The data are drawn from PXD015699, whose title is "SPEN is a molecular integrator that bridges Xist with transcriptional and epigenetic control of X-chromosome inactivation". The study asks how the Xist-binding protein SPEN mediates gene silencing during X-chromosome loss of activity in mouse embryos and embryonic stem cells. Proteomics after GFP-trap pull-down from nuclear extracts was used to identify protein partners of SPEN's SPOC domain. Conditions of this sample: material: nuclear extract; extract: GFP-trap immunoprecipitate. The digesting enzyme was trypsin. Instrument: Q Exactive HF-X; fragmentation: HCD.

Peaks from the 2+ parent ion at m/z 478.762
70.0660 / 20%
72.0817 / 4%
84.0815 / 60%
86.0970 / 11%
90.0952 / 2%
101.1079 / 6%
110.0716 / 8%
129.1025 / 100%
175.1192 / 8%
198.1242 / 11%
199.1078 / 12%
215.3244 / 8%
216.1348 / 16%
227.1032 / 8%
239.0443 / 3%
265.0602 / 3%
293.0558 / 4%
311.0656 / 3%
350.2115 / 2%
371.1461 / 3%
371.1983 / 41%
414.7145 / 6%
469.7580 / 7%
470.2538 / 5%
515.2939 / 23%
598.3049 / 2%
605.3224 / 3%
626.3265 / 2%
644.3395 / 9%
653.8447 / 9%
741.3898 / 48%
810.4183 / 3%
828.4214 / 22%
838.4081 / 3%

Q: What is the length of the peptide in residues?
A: 9 residues long.

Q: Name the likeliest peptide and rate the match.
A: KSPEGPVSR - 0.99

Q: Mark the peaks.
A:
ion	m/z
immonium P	70.0660
immonium V	72.0817
immonium K-NH3	84.0815
a1	101.1079
y1	175.1192
b2-H2O	198.1242
b2-NH3	199.1078
b2	216.1348
int PE	227.1032
y7++	371.1983
y8++	414.7145
p-H2O++	469.7580
p-NH3++	470.2538
y5	515.2939
y6-H2O	626.3265
y6	644.3395
y7	741.3898
y8-H2O	810.4183
y8	828.4214

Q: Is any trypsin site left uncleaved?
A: 1; cleavage was missed after K1.

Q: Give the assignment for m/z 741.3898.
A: Peak m/z 741.3898 -> y7: the last 7 residues (PEGPVSR), charge 1+.

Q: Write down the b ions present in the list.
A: b2.

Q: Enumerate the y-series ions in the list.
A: y1, y5, y6, y7 and y8.